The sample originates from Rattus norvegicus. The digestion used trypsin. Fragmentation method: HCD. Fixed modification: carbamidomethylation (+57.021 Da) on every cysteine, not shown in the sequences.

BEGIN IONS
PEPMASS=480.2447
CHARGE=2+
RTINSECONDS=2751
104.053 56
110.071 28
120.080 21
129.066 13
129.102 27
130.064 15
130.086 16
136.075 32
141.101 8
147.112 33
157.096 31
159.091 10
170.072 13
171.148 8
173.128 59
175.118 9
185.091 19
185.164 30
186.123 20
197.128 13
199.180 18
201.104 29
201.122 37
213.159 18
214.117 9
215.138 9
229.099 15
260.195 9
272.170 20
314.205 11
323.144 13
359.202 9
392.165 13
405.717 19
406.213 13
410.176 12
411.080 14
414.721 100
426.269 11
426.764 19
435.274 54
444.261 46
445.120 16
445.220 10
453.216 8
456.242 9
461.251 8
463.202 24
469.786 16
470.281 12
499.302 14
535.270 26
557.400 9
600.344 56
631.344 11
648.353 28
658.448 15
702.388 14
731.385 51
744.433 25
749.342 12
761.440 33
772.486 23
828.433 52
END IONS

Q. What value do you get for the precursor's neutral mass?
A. 958.475 Da, i.e. (m/z − 1.00728) × 2.

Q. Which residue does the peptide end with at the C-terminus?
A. R, arginine.

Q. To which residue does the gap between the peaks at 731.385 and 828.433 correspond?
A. The separation is 97.048, consistent with proline (P) at residue mass 97.053.

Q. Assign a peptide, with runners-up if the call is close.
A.
#1 MPMTNIPR	0.99

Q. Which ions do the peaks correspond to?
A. immonium M (104.053), y1+ (175.118), a2+ (201.104), b2+ (229.099), y2+ (272.170), y7-H2O++ (405.717), y7++ (414.721), y4+ (499.302), y5+ (600.344), y6+ (731.385), y7+ (828.433)

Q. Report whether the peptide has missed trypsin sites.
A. It has none.

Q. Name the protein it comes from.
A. Phospholipid phosphatase related 5 (Plppr5, A0A8I6B5V9), residues 292 to 299.

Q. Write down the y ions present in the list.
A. y1, y2, y4, y5, y6 and y7.

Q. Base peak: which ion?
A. The ion y7++ gives the peak at m/z 414.721; it corresponds to the last 7 residues (PMTNIPR), charge 2+.